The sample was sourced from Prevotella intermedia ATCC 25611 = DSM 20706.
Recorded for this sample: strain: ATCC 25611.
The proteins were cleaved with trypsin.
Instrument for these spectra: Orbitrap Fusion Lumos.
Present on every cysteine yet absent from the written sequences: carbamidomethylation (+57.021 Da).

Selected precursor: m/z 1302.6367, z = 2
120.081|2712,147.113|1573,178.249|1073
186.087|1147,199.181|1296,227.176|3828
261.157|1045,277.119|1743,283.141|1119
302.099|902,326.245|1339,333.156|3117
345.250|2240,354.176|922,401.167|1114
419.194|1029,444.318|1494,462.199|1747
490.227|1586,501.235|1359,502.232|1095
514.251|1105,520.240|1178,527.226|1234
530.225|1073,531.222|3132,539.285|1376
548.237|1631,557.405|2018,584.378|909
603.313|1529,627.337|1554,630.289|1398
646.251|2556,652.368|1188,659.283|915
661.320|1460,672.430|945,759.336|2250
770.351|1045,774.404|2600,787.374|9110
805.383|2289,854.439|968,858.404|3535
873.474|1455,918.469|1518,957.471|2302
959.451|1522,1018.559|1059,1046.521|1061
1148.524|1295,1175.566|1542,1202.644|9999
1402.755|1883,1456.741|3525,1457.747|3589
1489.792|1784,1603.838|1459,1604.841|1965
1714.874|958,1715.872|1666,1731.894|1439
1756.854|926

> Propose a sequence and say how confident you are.
NAFESVSLDNAPALEQLW(ox)LNDNK (prob. 0.90)

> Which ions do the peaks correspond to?
120.081: imm. F, 147.113: y1, 186.087: b2, 261.157: y2, 283.141: internal NAP, 333.156: b3, 354.176: internal NAPA, 462.199: b4, 490.227: y4, 531.222: b5-18, 539.285: internal PALEQ, 603.313: y5, 630.289: b6-18, 652.368: internal PALEQL, 787.374: y6-18, 805.383: y6, 918.469: y7, 1046.521: y8, 1148.524: b11, 1175.566: y9, 1456.741: y12, 1457.747: y12 M+1, 1756.854: y15

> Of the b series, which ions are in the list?
b2, b3, b4 and b11.

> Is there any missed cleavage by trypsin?
Zero missed sites.